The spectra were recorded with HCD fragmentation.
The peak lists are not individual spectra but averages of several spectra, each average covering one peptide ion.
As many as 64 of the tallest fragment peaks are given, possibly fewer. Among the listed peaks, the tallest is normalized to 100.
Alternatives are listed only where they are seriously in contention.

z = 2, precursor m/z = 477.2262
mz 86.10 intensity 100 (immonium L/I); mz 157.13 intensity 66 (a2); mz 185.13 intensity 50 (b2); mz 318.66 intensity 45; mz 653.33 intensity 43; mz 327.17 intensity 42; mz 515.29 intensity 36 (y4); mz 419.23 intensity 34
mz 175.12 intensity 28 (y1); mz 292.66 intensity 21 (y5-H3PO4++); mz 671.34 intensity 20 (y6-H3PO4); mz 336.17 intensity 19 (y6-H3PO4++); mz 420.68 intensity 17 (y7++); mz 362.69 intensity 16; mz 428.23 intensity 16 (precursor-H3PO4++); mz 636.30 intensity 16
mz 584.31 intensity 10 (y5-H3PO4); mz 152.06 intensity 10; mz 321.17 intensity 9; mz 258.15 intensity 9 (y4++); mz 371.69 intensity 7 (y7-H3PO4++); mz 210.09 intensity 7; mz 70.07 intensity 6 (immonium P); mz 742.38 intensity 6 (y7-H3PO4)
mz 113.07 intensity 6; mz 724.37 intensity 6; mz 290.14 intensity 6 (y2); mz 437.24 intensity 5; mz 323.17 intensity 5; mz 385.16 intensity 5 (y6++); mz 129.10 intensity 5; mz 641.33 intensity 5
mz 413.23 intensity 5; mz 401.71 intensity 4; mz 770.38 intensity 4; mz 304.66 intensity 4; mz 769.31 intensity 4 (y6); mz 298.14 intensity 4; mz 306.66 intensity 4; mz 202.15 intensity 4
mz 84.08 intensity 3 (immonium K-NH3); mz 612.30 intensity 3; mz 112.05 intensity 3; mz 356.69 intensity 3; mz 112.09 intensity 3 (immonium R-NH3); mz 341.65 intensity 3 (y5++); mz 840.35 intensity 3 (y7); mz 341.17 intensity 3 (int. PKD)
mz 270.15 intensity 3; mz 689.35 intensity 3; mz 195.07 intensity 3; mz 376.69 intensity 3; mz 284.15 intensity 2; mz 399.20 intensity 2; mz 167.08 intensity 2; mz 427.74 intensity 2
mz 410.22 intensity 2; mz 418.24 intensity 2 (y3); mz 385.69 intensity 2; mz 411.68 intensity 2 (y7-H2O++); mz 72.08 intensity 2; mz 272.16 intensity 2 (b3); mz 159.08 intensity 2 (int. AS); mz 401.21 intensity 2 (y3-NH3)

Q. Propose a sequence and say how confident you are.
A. LASS(ph)PKDR, probability 99%

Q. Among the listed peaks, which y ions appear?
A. y1, y2, y3, y4, y5, y6 and y7.

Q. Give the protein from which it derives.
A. Ribosome-binding protein 1 (Rrbp1, Q99PL5), residues 132 to 139.

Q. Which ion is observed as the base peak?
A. m/z 86.10, ion immonium L/I, the immonium ion of leucine or isoleucine.